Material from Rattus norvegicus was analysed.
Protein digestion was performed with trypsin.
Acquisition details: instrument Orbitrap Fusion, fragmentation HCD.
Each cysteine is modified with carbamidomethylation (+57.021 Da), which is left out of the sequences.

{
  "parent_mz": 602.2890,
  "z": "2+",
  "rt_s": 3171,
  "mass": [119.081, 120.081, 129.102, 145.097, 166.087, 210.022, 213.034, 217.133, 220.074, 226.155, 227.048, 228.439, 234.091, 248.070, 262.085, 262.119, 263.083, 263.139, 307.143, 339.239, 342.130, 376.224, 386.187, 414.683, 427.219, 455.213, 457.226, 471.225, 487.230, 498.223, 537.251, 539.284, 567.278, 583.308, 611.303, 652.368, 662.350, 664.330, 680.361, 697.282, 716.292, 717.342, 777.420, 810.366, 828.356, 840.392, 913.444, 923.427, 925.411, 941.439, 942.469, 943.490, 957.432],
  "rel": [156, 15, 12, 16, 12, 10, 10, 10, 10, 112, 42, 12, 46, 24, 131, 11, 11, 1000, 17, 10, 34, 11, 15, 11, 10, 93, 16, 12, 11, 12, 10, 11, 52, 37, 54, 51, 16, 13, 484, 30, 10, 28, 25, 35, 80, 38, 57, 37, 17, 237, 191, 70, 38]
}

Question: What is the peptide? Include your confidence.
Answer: TCPKPDELPF
Conf.: firm

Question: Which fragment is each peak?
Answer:
  166.087 y1
  263.139 y2
  376.224 y3
  717.342 y6
  262.085 b2
  487.230 b4
  828.356 b7
  414.683 b7²⁺
  941.439 b8
  471.225 b8²⁺
  923.427 b8-H2O
  234.091 a2
  913.444 a8
  226.155 internal-PK
  342.130 internal-PDE
  386.187 internal-CPK
  455.213 internal-PDEL
  567.278 internal-PKPDE
  680.361 internal-PKPDEL
  120.081 imm. F

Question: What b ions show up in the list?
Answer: b2, b4, b7 and b8.

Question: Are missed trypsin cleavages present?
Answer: Count: 0.